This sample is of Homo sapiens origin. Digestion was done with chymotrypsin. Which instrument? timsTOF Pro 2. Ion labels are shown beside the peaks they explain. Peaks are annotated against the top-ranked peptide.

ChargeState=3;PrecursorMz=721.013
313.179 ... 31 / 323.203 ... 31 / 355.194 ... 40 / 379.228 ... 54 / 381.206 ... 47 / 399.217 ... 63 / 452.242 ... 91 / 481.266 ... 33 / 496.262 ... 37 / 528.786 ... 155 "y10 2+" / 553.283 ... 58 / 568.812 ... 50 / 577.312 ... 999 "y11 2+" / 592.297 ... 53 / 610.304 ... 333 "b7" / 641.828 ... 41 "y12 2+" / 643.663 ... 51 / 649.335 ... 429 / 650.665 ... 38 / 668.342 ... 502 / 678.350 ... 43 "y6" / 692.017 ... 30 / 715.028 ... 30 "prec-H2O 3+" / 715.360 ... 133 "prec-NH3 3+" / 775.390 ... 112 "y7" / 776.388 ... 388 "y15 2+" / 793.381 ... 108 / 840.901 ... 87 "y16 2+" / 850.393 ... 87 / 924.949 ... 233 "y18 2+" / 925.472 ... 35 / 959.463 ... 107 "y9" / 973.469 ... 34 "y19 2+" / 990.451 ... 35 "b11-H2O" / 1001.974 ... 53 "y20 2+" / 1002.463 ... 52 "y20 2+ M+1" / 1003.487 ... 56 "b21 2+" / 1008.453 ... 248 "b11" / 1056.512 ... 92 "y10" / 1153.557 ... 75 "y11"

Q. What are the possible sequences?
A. SAGPPAEPATEPPPSPGHSLQH
Estimated probability: 0.99

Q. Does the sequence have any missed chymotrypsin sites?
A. Cleavage was missed after L20, for a total of 1.

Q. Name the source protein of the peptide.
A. Aryl-hydrocarbon-interacting protein-like 1 (AIPL1, Q9NZN9), residues 363 to 384.

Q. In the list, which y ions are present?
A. y6, y7, y9, y10, y11, y12, y15, y16, y18, y19 and y20.